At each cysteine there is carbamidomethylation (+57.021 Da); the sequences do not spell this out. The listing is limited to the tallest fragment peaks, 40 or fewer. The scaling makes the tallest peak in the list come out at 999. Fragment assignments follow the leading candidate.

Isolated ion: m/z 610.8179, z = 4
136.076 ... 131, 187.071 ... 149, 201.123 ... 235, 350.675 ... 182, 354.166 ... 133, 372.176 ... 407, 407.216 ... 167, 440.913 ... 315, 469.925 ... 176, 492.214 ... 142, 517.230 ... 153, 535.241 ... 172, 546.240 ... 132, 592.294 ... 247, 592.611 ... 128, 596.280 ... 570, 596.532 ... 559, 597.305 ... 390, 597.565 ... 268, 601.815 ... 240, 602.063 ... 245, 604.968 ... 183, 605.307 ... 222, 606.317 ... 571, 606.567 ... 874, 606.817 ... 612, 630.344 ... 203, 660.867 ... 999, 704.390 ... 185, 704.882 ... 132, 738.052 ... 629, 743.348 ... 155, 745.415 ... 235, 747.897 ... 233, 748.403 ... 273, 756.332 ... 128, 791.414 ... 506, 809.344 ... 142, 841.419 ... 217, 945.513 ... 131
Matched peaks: 660.867 [y12++], 606.567 [parent-NH3++++], 738.052 [y21+++], 606.817 [parent-NH3++++ isotope], 606.317 [parent-H2O++++], 791.414 [y15++], 440.913 [y12+++], 748.403 [y14++ isotope], 201.123 [a2], 747.897 [y14++], 841.419 [b8-H2O], 630.344 [y18+++], 704.390 [y13++], 469.925 [y13+++], 187.071 [int GE]
Top hit: EVGEHPPLSSSPVEHEGVLKGQK
How sure: fairly confident
Not ruled out: none close
Elemental formula: C106H170N30O36; Calculated monoisotopic mass: 2439.2394 Da; Explained intensity: 52%; Backbone bonds with an ion: 6 of 22; Precursor neutral mass: 2439.242 Da

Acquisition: Recorded for this sample: run type: standard. The data were collected using HCD fragmentation. These are synthetic peptides, not a digest.